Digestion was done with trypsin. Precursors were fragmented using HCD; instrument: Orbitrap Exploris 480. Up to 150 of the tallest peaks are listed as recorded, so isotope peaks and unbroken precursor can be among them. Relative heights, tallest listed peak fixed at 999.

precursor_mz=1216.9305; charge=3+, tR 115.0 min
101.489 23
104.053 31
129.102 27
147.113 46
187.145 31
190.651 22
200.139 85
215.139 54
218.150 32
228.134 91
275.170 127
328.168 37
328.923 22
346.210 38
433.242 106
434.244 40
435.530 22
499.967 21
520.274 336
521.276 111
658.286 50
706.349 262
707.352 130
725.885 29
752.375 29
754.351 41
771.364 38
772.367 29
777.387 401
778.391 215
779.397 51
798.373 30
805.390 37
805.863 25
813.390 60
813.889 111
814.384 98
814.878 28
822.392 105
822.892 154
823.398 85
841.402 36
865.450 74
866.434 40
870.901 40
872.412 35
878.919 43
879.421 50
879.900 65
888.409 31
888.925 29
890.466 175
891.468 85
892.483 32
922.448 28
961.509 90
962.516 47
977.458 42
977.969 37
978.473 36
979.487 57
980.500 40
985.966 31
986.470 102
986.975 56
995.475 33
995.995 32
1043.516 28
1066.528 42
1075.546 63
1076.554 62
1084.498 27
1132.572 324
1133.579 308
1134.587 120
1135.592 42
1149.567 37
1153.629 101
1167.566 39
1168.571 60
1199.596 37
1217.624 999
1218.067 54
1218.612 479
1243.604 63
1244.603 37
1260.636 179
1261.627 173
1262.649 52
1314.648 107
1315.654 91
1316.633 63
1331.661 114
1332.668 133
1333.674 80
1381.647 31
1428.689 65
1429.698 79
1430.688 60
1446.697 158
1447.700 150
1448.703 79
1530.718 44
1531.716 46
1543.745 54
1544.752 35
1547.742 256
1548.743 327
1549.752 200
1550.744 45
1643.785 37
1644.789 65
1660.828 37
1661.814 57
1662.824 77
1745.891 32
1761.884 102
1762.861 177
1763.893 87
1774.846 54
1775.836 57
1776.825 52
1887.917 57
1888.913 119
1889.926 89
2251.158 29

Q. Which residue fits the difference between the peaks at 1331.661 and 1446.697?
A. Gap 115.036: aspartate (D), residue mass 115.027.

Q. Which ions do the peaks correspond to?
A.
M immonium: 104.053
y1-H2O: 129.102
y1: 147.113
int(IT-CO): 187.145
a2: 200.139
int(IT): 215.139
y2: 218.150
b2: 228.134
y3: 275.170
y4: 346.210
y5: 433.242
y5 M+1: 434.244
y6: 520.274
y6 M+1: 521.276
y7: 706.349
y7 M+1: 707.352
y8: 777.387
y8 M+1: 778.391
y8 M+2: 779.397
b16-H2O++: 813.390
b16-NH3++: 813.889
b16-NH3++ M+1: 814.384
b16++: 822.392
b16++ M+1: 822.892
b16++ M+2: 823.398
b9: 865.450
b17-H2O++: 878.919
b17-H2O++ M+1: 879.421
y9: 890.466
y9 M+1: 891.468
y10: 961.509
y10 M+1: 962.516
b10: 979.487
b19-H2O++: 985.966
b19-NH3++: 986.470
b19-NH3++ M+1: 986.975
b11: 1066.528
y11: 1075.546
y11 M+1: 1076.554
y12: 1132.572
y12 M+1: 1133.579
y12 M+2: 1134.587
y12 M+3: 1135.592
b12-H2O: 1149.567
b12: 1167.566
y13-NH3: 1243.604
y13-NH3 M+1: 1244.603
y13: 1260.636
b13: 1314.648
b13 M+1: 1315.654
y14: 1331.661
y14 M+1: 1332.668
y14 M+2: 1333.674
b14: 1428.689
b14 M+1: 1429.698
y15: 1446.697
y15 M+1: 1447.700
y15 M+2: 1448.703
y16-NH3: 1530.718
y16-NH3 M+1: 1531.716
y16: 1547.742
y16 M+1: 1548.743
y16 M+2: 1549.752
y16 M+3: 1550.744
b16: 1643.785
b16 M+1: 1644.789
y17: 1660.828
y18: 1761.884
b17: 1774.846
b17 M+1: 1775.836
b17 M+2: 1776.825
b18: 1887.917
b18 M+1: 1888.913
b18 M+2: 1889.926

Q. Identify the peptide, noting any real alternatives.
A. NISSGVAHVNSTFNNTMITITDAQGNAIAWSSAGAK
Match confidence: 0.99
Competing matches: -

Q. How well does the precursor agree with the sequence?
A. We calculate m/z 1216.9286, so the error is +1.6 ppm.

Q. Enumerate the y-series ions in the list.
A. y1, y2, y3, y4, y5, y6, y7, y8, y9, y10, y11, y12, y13, y14, y15, y16, y17 and y18.